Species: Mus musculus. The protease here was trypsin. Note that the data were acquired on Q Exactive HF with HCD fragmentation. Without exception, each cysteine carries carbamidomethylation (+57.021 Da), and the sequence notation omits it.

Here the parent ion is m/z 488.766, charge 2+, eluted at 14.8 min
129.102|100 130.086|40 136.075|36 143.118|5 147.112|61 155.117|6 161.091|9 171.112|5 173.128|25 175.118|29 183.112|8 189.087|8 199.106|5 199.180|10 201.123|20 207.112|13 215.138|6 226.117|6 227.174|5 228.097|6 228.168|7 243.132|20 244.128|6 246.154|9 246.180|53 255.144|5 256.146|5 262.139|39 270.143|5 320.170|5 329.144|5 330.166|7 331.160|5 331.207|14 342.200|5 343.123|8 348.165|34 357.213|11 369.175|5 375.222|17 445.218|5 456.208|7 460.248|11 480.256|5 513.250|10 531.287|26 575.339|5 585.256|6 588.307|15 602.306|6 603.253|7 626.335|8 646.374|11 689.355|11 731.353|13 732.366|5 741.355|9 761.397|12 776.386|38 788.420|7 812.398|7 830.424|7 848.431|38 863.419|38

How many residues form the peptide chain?
9 residues.

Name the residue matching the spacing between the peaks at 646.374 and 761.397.
Subtraction gives 115.023, which matches the residue mass of aspartate (D) (115.027).

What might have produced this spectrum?
KSDASLEVK
Match confidence: 99%
Other possibilities: none

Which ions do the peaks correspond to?
147.112  y1
246.180  y2
375.222  y3
575.339  y5
646.374  y6
761.397  y7
848.431  y8
331.160  b3
602.306  b6
731.353  b7
830.424  b8
129.102  y1-H2O
130.086  y1-NH3
228.168  y2-H2O
357.213  y3-H2O
199.106  b2-NH3
480.256  precursor-NH3^2
330.166  internal SLE
342.200  internal LEV
Looks chimeric with: LSSTQEGVR, 2+, precursor 488.75. Ions: y1 175.118, b2 201.123, y3 331.207, y4 460.248, y5 588.307, y6 689.355, y7 776.386, y8 863.419